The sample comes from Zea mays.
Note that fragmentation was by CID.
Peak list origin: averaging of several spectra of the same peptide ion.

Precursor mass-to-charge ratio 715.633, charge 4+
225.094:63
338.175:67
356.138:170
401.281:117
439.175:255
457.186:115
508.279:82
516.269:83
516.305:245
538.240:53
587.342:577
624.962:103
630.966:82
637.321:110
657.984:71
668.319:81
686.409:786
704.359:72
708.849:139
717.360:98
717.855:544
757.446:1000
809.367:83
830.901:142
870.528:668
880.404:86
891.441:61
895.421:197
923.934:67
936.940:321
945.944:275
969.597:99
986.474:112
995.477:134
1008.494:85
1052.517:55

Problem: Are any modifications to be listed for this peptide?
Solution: No, nothing to report.

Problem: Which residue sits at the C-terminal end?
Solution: R = arginine.

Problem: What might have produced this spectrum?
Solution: SHLGLEGDAKPETVPEETVLAVADILR
Estimated confidence: 99%

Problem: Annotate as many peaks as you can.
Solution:
| m/z | ion |
|---|---|
| 401.28 | y3 +ILR |
| 516.31 | y4 +D |
| 587.34 | y5 +A |
| 686.41 | y6 +V |
| 757.45 | y7 +A |
| 870.53 | y8 +L |
| 969.60 | y9 +V |
| 225.09 | b2 +SH |
| 338.18 | b3 +L |
| 508.28 | b5 +GL |
| 637.32 | b6 +E |
| 809.37 | b8 +GD |
| 880.40 | b9 +A |
| 1008.49 | b10 +K |
| 668.32 | b13 2+ +PET |
| 717.86 | b14 2+ +V |
| 830.90 | b16 2+ +PE |
| 895.42 | b17 2+ +E |
| 945.94 | b18 2+ +T |
| 630.97 | b18 3+ |
| 995.48 | b19 2+ +V |
| 708.85 | b14-H2O 2+ |
| 936.94 | b18-H2O 2+ |
| 986.47 | b19-H2O 2+ |
| 356.14 | int(PEE) |
| 457.19 | int(PEET) |

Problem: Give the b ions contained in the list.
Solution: b2, b3, b5, b6, b8, b9, b10, b13, b14, b16, b17, b18 and b19.

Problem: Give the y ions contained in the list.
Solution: y3, y4, y5, y6, y7, y8 and y9.

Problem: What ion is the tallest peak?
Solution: The signal at m/z 757.446 is annotated y7: the last 7 residues (AVADILR), charge 1+.

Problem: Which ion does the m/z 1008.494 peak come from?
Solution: m/z 1008.494 corresponds to b10, i.e. the first 10 residues (SHLGLEGDAK), charge 1+.